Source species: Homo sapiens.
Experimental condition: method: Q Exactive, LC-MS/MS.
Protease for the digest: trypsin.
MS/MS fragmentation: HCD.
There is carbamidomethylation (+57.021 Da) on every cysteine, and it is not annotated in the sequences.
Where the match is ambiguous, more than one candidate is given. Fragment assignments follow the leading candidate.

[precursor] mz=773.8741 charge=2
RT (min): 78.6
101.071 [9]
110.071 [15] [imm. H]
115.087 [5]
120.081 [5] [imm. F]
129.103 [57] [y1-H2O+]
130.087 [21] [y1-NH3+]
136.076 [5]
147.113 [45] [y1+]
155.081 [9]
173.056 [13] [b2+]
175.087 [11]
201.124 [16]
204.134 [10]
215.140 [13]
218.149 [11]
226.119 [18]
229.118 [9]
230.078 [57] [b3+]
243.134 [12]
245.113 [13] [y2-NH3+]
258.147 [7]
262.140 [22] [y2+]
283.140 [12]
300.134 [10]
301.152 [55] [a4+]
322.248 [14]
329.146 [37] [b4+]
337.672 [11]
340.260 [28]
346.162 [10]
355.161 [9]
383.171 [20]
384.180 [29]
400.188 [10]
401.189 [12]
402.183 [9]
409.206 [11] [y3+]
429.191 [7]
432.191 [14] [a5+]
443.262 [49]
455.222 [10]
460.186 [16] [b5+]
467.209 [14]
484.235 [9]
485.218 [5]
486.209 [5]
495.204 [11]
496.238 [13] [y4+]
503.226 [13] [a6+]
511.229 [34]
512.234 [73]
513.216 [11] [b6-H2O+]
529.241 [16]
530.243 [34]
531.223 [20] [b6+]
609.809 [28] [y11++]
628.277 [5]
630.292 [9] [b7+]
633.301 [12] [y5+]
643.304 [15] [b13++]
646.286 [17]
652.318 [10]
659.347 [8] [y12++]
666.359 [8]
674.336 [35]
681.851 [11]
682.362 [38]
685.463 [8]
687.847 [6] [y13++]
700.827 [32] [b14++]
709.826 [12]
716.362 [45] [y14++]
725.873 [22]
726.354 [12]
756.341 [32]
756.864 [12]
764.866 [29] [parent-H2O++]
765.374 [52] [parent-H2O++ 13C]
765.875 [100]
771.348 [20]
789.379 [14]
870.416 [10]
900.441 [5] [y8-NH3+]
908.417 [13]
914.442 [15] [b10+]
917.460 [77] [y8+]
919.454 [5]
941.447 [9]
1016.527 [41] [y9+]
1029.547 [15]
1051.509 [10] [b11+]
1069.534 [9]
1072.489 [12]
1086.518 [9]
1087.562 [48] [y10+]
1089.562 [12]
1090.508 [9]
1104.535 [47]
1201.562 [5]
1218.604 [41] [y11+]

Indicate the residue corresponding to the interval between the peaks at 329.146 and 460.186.
It works out to 131.040, which fits methionine (M) (residue mass 131.040).

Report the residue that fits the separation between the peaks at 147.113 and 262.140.
The peaks are 115.027 apart, matching aspartate (D) with residue mass 115.027.

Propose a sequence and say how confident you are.
N[Deamidated]GGVMAVGARHSFDK 99%